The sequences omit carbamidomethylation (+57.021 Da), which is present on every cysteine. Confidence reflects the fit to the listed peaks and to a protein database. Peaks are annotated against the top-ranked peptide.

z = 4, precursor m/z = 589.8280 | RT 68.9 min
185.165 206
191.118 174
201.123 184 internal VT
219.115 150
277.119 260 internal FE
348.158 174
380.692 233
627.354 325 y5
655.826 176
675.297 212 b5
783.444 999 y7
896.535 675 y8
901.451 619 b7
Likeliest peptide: NQRM[+15.9949]ELLIAFEVIGVTLHTR 90%
Modifications: oxidation on M4 | Chemical formula: C104H174N30O30S | Monoisotopic mass: 2355.2733 Da | Error: +4.1 ppm | Explained intensity: 75% | Cleavages seen: 5 of 19 | Protein's organism: Mus musculus | Measured neutral mass: 2355.283 Da

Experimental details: The sample was obtained from Mus musculus. Conditions of this sample: strain: GAN-KP gastric cancer cells; material: extracellular vesicles from conditioned medium. Protease used: trypsin. Acquisition was done on Q Exactive.